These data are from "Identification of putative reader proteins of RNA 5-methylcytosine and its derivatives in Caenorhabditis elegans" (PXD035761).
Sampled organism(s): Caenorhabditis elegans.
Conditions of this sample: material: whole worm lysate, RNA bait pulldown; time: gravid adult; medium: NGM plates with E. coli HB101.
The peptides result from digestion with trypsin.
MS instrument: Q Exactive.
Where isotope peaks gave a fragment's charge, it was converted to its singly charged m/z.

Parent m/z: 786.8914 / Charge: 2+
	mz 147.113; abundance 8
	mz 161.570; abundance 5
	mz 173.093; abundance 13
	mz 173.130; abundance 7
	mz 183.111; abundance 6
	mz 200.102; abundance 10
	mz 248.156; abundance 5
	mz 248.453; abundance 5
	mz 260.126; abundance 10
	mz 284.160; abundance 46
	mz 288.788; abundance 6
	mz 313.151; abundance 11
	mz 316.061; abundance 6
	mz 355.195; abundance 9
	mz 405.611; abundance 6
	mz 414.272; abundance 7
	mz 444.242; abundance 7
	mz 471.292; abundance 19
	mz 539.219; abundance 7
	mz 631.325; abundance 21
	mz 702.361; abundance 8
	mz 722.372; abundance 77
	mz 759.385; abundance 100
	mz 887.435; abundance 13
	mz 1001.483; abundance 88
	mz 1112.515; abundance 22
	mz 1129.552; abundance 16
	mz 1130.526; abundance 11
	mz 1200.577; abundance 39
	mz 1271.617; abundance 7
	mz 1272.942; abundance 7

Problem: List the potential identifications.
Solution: LSTAAQNQGAC(cam)GPAVK
Match confidence: 99%

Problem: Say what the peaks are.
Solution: {"y1": 147.113, "TA internal": 173.093, "a2": 173.130, "b2-H2O": 183.111, "AQ internal": 200.102, "STA internal": 260.126, "b3-H2O": 284.160, "b4-H2O": 355.195, "y4": 414.272, "b5": 444.242, "y5": 471.292, "y6": 631.325, "y7": 702.361, "y8": 759.385, "y9": 887.435, "y10": 1001.483, "y11-NH3": 1112.515, "y11": 1129.552, "y12": 1200.577, "y13": 1271.617}

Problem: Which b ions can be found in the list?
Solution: b5.

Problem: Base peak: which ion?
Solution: The ion y8 accounts for m/z 759.385: the last 8 residues (GACGPAVK), charge 1+.

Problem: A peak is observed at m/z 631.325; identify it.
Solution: m/z 631.325 corresponds to y6, i.e. the last 6 residues (CGPAVK), charge 1+.

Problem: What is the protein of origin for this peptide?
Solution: 2-oxoacid dehydrogenase acyltransferase catalytic domain-containing protein (dlat-2, O45279), residues 11 to 26.